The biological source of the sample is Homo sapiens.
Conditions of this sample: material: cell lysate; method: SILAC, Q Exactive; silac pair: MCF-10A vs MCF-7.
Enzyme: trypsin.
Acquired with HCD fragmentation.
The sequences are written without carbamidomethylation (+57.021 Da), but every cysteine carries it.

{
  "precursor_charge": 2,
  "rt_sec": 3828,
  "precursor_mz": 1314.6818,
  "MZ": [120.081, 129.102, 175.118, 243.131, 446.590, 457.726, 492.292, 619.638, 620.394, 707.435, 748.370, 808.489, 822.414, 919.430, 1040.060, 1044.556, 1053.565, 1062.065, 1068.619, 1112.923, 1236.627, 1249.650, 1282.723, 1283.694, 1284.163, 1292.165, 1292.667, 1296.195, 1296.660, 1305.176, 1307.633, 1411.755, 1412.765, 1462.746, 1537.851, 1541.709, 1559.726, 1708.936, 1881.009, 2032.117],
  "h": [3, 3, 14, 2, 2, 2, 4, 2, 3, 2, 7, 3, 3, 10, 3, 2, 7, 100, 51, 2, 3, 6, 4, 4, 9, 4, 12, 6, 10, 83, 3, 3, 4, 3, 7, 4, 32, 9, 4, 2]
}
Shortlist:
1) EIFDSRGNPTVEVDLFTSKGLFR picked at isotope +1 90%
Modified residues: none
Formula: C118H183N31O37
Intensity explained: 79%
From protein: Alpha-enolase (ENO1, P06733)
Location: 10-32
Organism: Homo sapiens
Neutral mass: 2627.349 Da (M+1 peak)
Order taken from the database: F3-D4, S5-R6, G7-N8, P9-V11, V13-D14, L15-S18, G20-F22
Matched peaks: 120.081 -> imm F, 175.118 -> y1, 243.131 -> b2, 492.292 -> y4, 620.394 -> y5, 748.370 -> b6, 919.430 -> b8, 1053.565 -> y19-NH3++, 1062.065 -> y19++, 1068.619 -> y9, 1249.650 -> y22++, 1282.723 -> y11, 1305.176 -> parent-H2O++, 1411.755 -> y12, 1412.765 -> y12 13C, 1541.709 -> b14-H2O, 1559.726 -> b14, 1708.936 -> y15